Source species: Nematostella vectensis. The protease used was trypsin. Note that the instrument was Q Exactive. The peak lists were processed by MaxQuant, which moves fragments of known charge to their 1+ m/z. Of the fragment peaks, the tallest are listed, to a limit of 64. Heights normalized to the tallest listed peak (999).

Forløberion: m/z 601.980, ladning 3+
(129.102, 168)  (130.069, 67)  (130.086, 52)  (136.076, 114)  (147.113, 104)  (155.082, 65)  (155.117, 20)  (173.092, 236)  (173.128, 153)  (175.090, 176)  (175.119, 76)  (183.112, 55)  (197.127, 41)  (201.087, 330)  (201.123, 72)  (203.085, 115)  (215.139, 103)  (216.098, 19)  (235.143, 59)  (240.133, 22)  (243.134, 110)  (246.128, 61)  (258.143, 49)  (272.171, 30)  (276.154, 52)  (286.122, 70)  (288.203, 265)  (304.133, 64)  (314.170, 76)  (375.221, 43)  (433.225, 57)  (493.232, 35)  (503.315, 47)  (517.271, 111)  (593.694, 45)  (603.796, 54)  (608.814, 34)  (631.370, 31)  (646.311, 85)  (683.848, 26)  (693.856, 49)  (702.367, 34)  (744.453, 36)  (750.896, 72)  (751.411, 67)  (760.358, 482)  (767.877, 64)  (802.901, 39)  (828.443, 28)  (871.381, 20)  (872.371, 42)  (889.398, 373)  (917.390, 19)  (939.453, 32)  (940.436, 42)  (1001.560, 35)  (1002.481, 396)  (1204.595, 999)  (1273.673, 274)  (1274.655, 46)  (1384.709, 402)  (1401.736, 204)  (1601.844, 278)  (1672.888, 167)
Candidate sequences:
#1 MATVQGSQEQIQKVEK	99%
Modifications: none
Chemical formula: C75H130N22O27S
Bonds covered: 12 of 15
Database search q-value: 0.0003
Precursor neutral mass: 1802.918 Da
Identified fragments: y1 147.113 | y2 276.154 | y3 375.221 | y4 503.315 | y5 631.370 | y6 744.453 | y8 1001.560 | y11 1273.673 | y12 1401.736 | y13^2+ 750.896 | y14 1601.844 | y15 1672.888 | b2 203.085 | b3 304.133 | y1-H2O 129.102 | y1-NH3 130.086 | y2-H2O 258.143 | y2-NH3^2+ 130.069 | y12-NH3 1384.709 | y15-NH3^2+ 828.443 | b3-H2O 286.122 | a2 175.090